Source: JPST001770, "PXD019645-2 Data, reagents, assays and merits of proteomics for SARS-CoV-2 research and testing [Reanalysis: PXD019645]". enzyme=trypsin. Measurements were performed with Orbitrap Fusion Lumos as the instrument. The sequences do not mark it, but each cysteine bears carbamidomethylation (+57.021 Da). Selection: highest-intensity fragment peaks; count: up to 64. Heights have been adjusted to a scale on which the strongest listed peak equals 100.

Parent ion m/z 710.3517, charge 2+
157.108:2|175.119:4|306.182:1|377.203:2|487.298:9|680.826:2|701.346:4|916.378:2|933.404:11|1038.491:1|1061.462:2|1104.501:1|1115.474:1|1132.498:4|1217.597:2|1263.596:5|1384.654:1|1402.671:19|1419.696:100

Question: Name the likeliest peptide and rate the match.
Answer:
1) RPQGESYDQAIR [very high]

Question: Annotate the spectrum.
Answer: y1-H2O (157.11) | y1 (175.12) | y4 (487.30) | precursor-H2O^2 (701.35) | b8-NH3 (916.38) | b8 (933.40) | y9 (1038.49) | b9 (1061.46) | a10 (1104.50) | b10-NH3 (1115.47) | b10 (1132.50) | y11 (1263.60) | precursor (1419.70)